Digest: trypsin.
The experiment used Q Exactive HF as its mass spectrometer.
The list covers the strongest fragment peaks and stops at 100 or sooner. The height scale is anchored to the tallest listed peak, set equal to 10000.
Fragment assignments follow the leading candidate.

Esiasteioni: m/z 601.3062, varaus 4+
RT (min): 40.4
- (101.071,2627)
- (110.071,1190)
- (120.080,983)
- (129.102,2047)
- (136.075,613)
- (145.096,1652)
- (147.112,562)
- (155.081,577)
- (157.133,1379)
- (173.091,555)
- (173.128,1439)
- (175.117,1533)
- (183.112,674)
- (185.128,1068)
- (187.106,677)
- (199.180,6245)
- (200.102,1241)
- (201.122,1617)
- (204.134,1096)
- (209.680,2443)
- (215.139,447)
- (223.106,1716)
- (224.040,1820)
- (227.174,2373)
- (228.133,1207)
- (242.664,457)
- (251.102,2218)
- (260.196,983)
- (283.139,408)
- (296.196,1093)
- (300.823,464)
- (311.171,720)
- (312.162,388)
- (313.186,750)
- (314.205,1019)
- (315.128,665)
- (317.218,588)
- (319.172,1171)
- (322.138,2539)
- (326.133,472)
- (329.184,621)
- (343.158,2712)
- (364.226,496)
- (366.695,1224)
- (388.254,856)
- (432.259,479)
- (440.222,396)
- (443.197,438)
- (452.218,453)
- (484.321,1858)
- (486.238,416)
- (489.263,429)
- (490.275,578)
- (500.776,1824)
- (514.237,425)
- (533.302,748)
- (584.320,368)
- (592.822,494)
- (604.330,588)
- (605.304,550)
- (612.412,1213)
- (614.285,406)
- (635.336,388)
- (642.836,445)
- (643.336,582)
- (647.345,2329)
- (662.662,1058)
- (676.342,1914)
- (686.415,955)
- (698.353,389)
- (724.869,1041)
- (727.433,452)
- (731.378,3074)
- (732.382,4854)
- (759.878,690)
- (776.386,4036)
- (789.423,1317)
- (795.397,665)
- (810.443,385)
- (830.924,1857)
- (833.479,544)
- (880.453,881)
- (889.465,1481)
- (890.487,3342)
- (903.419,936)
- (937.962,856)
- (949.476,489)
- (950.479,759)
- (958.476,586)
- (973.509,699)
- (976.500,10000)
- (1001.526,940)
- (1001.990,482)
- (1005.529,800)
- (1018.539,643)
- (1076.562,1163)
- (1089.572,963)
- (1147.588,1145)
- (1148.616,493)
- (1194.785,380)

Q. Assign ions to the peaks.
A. {"a2": 101.071, "H immonium": 110.071, "Y immonium": 136.075, "y1": 175.117, "b3": 228.133, "y4^2": 242.664, "b4-H2O": 311.171, "b4": 329.184, "y6^2": 364.226, "y4": 484.321, "y5": 612.412, "y11^2": 642.836, "y11^2 13C": 643.336, "y6": 727.433, "y13^2": 759.878, "y14^2": 795.397, "y15^2": 830.924, "y16^2": 880.453, "y17^2": 937.962, "y18^2": 1001.990, "y8": 1005.529, "y9": 1076.562, "y10": 1147.588}

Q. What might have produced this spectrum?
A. AGVTAQDVAAAYHAAYDDKPLVR 99%
Probably mixed in: LAQTIADMALR (2+), giving b2 185.128, b3 313.186, y4 490.275, y5 605.304, y6 676.342, y7 789.423